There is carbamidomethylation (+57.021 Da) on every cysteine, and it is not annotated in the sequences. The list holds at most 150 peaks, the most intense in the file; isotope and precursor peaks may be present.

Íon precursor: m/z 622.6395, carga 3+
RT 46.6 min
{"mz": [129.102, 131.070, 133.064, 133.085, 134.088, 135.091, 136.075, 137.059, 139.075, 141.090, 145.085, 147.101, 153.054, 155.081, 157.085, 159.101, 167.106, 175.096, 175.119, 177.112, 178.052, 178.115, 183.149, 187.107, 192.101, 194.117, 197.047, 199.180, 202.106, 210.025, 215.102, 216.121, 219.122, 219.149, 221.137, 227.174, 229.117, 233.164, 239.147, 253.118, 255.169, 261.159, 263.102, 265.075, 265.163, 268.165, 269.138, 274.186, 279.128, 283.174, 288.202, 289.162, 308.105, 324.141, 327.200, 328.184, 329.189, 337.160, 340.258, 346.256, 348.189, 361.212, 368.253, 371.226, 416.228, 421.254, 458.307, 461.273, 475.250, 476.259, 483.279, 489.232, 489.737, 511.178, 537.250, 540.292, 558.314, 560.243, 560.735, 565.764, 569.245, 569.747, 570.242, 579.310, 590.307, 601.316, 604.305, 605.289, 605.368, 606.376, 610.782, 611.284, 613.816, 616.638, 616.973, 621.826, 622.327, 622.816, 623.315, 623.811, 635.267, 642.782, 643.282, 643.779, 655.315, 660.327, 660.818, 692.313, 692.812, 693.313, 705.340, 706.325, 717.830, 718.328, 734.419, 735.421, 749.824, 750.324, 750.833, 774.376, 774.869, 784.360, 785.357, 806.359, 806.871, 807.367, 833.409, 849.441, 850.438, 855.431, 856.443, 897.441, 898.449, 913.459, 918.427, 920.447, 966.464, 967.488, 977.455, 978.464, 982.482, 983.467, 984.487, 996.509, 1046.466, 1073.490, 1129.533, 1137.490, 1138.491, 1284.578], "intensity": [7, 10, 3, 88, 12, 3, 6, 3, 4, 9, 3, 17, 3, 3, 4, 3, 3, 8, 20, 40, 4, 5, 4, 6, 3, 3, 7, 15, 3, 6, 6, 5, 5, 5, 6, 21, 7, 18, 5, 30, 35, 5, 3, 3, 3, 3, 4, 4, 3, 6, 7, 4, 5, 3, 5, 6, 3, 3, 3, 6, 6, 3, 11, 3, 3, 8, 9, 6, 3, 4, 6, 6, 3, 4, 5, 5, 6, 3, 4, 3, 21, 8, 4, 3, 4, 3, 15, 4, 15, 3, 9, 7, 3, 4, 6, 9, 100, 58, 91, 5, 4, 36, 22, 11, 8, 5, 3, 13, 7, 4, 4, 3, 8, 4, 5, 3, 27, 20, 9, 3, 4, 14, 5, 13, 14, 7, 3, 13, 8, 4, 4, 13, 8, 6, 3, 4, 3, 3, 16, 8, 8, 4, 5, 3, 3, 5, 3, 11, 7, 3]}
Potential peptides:
* [+27.9949]-LILDVFCGSQM[+15.9949]HFVR | 80%
Neutral mass: 1864.897 Da
Peak annotations:
  175.12 y1
  227.17 a2
  255.17 b2
  274.19 y2
  328.18 internal LDV
  329.19 internal LDV isotope
  340.26 a3
  368.25 b3
  421.25 y3
  475.25 internal LDVF
  483.28 b4
  489.23 y8(2+)
  489.74 y8(2+) isotope
  537.25 y9-CH4SO(2+)
  558.31 y4
  560.24 y9-H2O(2+)
  560.74 y9-NH3(2+)
  569.25 y9(2+)
  569.75 y9(2+) isotope
  610.78 y10-CH4SO(2+)
  611.28 y10-CH4SO(2+) isotope
  616.64 prec-H2O(3+)
  616.97 prec-H2O(3+) isotope
  642.78 y10(2+)
  643.28 y10(2+) isotope
  643.78 y10(2+) 2nd isotope
  692.31 y11(2+)
  692.81 y11(2+) isotope
  693.31 y11(2+) 2nd isotope
  705.34 y5
  717.83 y12-CH4SO(2+)
  718.33 y12-CH4SO(2+) isotope
  749.82 y12(2+)
  750.32 y12(2+) isotope
  750.83 y12(2+) 2nd isotope
  774.38 y13-CH4SO(2+)
  806.36 y13(2+)
  833.41 y6
  856.44 y7-CH4SO
  913.46 y8-CH4SO
  920.45 y7
  977.46 y8
  978.46 y8 isotope
  1073.49 y9-CH4SO
  1137.49 y9
  1138.49 y9 isotope

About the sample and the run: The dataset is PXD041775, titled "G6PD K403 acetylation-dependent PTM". Biological source: Homo sapiens. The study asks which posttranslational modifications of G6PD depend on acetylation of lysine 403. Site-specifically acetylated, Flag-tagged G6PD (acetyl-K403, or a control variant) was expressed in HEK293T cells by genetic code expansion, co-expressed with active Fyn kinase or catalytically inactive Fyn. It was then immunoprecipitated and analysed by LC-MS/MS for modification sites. Sample details: strain: HEK293T; material: immunoprecipitated Flag-tagged G6PD (gel band); extract: anti-Flag immunoprecipitation, in-gel tryptic digest. Cleaved with trypsin. The mass spectrometer used was Q Exactive, with HCD as the fragmentation method.